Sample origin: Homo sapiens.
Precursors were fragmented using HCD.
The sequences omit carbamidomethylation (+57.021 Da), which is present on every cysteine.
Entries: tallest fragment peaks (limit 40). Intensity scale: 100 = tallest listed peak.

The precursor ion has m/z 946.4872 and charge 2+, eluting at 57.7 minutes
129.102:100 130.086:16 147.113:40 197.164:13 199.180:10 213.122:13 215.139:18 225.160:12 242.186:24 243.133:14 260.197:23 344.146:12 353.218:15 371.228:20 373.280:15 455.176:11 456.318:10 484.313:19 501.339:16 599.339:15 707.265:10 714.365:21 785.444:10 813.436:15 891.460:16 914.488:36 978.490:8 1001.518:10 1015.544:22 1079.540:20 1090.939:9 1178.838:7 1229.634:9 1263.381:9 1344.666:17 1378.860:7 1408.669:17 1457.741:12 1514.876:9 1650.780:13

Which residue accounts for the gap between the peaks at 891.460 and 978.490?
Observed 87.030, residue mass 87.032, matched to serine (S).

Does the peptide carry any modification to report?
Yes. Modification(s): oxidation on M11.

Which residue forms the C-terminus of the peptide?
That is lysine (K).

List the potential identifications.
- KLELDDVTSNM(+15.99)EQIIK: 99%

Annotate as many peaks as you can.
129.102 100 y1-18
130.086 16 y1-17
147.113 40 y1
197.164 13 unassigned
199.180 10 unassigned
213.122 13 unassigned
215.139 18 LE-28 internal
225.160 12 b2-17
242.186 24 b2
243.133 14 LE internal
260.197 23 y2
344.146 12 LDD internal
353.218 15 b3-18
371.228 20 b3
373.280 15 y3
455.176 11 unassigned
456.318 10 a4
484.313 19 b4
501.339 16 y4
599.339 15 b5
707.265 10 unassigned
714.365 21 b6
785.444 10 a7
813.436 15 b7
891.460 16 y7
914.488 36 b8
978.490 8 y8
1001.518 10 b9
1015.544 22 y9-64
1079.540 20 y9
1090.939 9 unassigned
1178.838 7 unassigned
1229.634 9 y11-64
1263.381 9 unassigned
1344.666 17 y12-64
1378.860 7 unassigned
1408.669 17 y12
1457.741 12 y13-64
1514.876 9 unassigned
1650.780 13 y14

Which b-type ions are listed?
b2, b3, b4, b5, b6, b7, b8 and b9.

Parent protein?
Myosin-6 (MYH6, P13533), residues 1227 to 1242; the same sequence is also encoded elsewhere (other genes: 1).

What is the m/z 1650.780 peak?
At m/z 1650.780 the ion is y14, which denotes the last 14 residues (ELDDVTSNMEQIIK), charge 1+.